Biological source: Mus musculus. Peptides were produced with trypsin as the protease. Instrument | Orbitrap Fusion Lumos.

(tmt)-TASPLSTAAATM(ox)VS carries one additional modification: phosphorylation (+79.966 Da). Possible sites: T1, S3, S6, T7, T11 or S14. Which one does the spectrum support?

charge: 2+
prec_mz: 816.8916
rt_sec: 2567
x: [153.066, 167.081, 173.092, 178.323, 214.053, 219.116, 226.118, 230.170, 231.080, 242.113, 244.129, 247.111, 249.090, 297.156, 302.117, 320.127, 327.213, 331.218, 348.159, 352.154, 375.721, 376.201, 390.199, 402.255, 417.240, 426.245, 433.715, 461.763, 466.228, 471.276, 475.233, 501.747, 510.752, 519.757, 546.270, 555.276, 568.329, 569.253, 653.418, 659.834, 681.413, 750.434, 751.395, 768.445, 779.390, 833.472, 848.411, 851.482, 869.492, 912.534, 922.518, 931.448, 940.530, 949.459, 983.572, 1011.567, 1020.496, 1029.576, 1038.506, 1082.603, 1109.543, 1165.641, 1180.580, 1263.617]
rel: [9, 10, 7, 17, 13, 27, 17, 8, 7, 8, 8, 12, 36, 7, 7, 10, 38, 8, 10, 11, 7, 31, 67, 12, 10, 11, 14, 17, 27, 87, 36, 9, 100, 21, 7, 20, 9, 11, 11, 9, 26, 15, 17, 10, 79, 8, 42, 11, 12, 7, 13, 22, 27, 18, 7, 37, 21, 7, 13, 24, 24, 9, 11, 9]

The ion evidence from b1 at 331.218 and b2 at 402.255 matches a modified S3 and not a modification on T1. Evidence: b3 at 569.253 and b5 at 779.390. Fits S3. Does not fit S6. The assignment to S3 agrees with b3 at 569.253 and b5 at 779.390, while the assignment to T7 does not. Site: S3. Peptide: (tmt)-TAS(ph)PLSTAAATM(ox)VS.

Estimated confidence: 0.99
Fragment matches: int(TAA-H2O) = 226.118, cleaved tag = 230.170, int(TAA) = 244.129, int(ATM(ox)-H2O) = 302.117, int(ATM(ox)) = 320.127, b1 = 331.218, int(TM(ox)V) = 348.159, y3 = 352.154, b2 = 402.255, b3-H3PO4 = 471.276, b4-H3PO4 = 568.329, b3 = 569.253, b5-H3PO4 = 681.413, a5 = 751.395, b6-H3PO4 = 768.445, b5 = 779.390, b6-H2O = 848.411, b7-H3PO4 = 869.492, b8-H3PO4 = 940.530, b7-H2O = 949.459, b9-H3PO4 = 1011.567, b8-H2O = 1020.496, b8 = 1038.506, b10-H3PO4 = 1082.603, b9 = 1109.543, b10 = 1180.580, b11-H2O = 1263.617